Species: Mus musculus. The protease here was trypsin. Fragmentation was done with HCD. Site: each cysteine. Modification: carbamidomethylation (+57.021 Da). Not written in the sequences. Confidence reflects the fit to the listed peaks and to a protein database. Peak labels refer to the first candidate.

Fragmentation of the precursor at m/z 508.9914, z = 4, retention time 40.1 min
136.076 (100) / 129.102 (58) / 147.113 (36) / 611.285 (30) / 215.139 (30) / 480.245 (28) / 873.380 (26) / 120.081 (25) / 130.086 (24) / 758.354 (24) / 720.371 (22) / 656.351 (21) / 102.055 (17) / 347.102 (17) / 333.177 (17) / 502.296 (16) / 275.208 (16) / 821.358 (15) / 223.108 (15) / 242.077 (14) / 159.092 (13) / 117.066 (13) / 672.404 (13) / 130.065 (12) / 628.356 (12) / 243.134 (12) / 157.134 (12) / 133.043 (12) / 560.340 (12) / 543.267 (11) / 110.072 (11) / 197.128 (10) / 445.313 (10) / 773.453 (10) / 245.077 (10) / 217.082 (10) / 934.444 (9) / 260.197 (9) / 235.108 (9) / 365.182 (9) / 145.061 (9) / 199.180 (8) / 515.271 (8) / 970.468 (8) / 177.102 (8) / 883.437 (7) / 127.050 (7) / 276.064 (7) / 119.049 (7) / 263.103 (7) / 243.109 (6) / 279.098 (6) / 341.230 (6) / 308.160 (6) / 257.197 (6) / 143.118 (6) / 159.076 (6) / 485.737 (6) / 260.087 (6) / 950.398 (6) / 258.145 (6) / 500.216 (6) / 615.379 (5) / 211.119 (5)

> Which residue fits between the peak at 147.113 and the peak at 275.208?
The two peaks differ by 128.095; this matches lysine (K), residue mass 128.095.

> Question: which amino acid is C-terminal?
Lysine, symbol K.

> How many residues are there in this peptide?
Peptide length = 16 residues.

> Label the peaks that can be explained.
147.113 is y1 | 275.208 is y2 | 445.313 is y4 | 560.340 is y5 | 720.371 is y6 | 883.437 is y7 | 970.468 is y8 | 485.737 is y8^2+ | 341.230 is b3 | 656.351 is b5 | 934.444 is b7 | 129.102 is y1-18 | 130.086 is y1-17 | 257.197 is y2-18 | 157.134 is a2 | 628.356 is a5 | 347.102 is int. CDA | 543.267 is int. ARWE | 102.055 is imm. E | 133.043 is imm. C(cam) | 136.076 is imm. Y | 159.092 is imm. W

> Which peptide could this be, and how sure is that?
1) LARWEYDESYCDAVKK [99%]
Likely co-fragmented peptide: ELTGLGNALK (2+, m/z 508.29): 243.134 is b2 | 260.197 is y2 | 502.296 is y5 | 615.379 is y6 | 672.404 is y7 | 773.453 is y8